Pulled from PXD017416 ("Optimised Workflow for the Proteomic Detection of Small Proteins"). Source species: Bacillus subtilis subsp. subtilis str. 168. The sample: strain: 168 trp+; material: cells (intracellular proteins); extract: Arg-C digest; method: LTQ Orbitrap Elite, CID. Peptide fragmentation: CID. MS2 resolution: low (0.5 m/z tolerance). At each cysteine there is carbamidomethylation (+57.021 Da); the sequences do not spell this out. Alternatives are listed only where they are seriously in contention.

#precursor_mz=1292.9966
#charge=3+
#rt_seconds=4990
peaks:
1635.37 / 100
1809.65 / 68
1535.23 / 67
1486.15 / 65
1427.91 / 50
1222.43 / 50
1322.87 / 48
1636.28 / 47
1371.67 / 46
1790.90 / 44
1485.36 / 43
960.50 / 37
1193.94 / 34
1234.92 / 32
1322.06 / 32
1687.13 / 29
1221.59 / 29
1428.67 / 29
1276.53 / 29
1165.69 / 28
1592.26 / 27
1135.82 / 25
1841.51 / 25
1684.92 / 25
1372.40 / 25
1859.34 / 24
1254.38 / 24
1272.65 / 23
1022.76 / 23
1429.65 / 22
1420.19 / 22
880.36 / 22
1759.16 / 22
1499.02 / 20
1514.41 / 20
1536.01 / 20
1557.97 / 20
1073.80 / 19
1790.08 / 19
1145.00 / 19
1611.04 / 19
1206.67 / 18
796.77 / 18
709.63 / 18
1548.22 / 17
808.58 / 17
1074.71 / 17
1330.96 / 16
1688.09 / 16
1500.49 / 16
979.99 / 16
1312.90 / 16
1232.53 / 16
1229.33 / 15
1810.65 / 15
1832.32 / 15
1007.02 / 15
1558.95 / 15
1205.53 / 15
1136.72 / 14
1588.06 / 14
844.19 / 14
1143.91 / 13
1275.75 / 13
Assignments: 808.58 -> b8; 880.36 -> y17++; 960.50 -> y9 or b18++; 979.99 -> y19++; 1022.76 -> b10; 1073.80 -> y10; 1135.82 -> b11; 1136.72 -> b11 iso1; 1145.00 -> y11; 1165.69 -> y22++; 1222.43 -> y23++; 1234.92 -> b12; 1312.90 -> y13-H2O; 1322.06 -> y25++; 1330.96 -> y13; 1371.67 -> y26++; 1486.15 -> y28++; 1514.41 -> b29-H2O++; 1535.23 -> y29++; 1588.06 -> b30++; 1592.26 -> y30++; 1635.37 -> y31++; 1684.92 -> y32++; 1759.16 -> y17; 1790.08 -> b17; 1790.90 -> y34++; 1809.65 -> b35++
Candidates:
#1 VPTPNVSLVDLVAELNQEVTAEEVN(+0.98)AALKEAAEGDLK | 70%
#2 VPTPNVSLVDLVAELNQ(+0.98)EVTAEEVNAALKEAAEGDLK | 10%
#3 VPTPNVSLVDLVAELN(+0.98)QEVTAEEVNAALKEAAEGDLK | 10%
Localization is not certain.
Protein: Glyceraldehyde-3-phosphate dehydrogenase 1 (gapA, P09124) | Position in protein: 234-270